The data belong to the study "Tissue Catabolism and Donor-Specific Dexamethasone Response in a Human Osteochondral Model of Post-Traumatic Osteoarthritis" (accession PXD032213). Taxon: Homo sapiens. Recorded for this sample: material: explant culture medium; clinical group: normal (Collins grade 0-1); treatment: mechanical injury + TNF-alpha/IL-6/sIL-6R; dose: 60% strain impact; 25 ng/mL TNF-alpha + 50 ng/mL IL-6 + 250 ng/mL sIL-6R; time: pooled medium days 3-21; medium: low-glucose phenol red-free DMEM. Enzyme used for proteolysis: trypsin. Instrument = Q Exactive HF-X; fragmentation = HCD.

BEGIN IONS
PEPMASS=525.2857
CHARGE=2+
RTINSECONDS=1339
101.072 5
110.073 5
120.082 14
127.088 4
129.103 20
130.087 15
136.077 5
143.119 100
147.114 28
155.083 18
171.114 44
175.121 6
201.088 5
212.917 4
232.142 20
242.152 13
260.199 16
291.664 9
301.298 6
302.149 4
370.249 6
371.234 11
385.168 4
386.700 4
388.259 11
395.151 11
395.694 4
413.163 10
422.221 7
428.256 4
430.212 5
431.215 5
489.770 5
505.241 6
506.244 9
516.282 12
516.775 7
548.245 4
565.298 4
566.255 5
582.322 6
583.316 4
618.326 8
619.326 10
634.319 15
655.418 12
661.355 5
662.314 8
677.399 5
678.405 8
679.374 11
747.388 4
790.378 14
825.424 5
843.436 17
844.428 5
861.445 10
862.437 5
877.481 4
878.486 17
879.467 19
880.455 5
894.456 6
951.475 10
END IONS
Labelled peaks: imm(Q) = 101.072; internal-PG-CO = 127.088; y1-H2O = 129.103; y1-NH3 = 130.087; a2 = 143.119; y1 = 147.114; internal-PG = 155.083; b2 = 171.114; b3 = 242.152; y2 = 260.199; y3-H2O = 370.249; y3-NH3 = 371.234; y3 = 388.259; b4 = 395.151; y9^2+ = 489.770; parent-H2O^2+ = 516.282; parent-NH3^2+ = 516.775; a7 = 634.319; y6 = 655.418; b7 = 662.314; b8 = 790.378; y8-H2O = 861.445; y8-NH3 = 862.437; y8 = 879.467
Rank 1: AVAEPGIQLK with an aluminium ion in place of three protons (+23.958 Da) (unlocalised), strong
Measured neutral mass: 1048.557 Da